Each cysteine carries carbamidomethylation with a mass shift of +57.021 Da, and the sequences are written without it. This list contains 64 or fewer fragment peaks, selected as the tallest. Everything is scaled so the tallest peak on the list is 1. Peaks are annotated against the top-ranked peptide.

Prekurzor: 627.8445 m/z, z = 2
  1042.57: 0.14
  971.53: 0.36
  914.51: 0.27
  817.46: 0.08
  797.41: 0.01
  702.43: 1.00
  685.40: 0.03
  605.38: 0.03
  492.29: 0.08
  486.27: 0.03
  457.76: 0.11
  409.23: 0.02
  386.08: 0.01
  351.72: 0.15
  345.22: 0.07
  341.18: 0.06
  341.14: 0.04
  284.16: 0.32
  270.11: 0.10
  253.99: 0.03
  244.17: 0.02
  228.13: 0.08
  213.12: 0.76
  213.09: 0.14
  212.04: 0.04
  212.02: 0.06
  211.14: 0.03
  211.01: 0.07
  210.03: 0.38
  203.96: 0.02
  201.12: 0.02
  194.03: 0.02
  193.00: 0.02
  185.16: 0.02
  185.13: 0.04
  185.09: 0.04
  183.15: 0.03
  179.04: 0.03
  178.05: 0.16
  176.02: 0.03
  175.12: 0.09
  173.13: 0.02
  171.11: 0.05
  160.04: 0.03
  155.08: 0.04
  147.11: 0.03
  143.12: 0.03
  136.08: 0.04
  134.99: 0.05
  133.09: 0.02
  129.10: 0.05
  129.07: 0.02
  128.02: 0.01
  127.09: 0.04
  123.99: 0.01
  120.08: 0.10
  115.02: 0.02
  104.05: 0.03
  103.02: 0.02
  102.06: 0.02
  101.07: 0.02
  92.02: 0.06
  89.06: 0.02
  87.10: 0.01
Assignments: 175.12 [y1], 345.22 [y3], 492.29 [y4], 605.38 [y5], 702.43 [y6], 351.72 [y6(2+)], 817.46 [y7], 409.23 [y7(2+)], 914.51 [y8], 457.76 [y8(2+)], 971.53 [y9], 486.27 [y9(2+)], 1042.57 [y10], 213.12 [b2], 284.16 [b3], 341.18 [b4], 685.40 [y6-NH3], 185.13 [a2], 101.07 [int. AG-CO], 127.09 [int. GP-CO], 129.07 [int. AG], 143.12 [int. VA-CO], 155.08 [int. GP], 171.11 [int. VA], 183.15 [int. PL-CO], 185.09 [int. PD-CO], 211.14 [int. PL], 213.09 [int. PD], 228.13 [int. VAG], 270.11 [int. GPD], 341.14 [int. AGPD], 120.08 [imm. F]
Sequence: (+42.01)-AVAGPDPLFGLR
Chance of being right: 0.99
Calculated monoisotopic mass: 1253.6768 Da | Intensity explained: 76% | Neutral mass: 1253.674 Da | Order taken from the database: A1-V2, G10-L11

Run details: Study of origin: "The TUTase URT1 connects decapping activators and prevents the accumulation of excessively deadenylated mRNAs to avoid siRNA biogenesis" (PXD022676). Biological source: Nicotiana tabacum. Agroinfiltrated leaves ground in lysis buffer with 0.375% formaldehyde, quenched with glycine, anti-myc magnetic bead IP, SDS elution, trypsin digestion; nanoLC-MS/MS on EASY-nLC 1000 with Q Exactive Plus, spectral counting. Sample details: material: leaves; treatment: formaldehyde crosslinking; extract: anti-myc immunoprecipitation.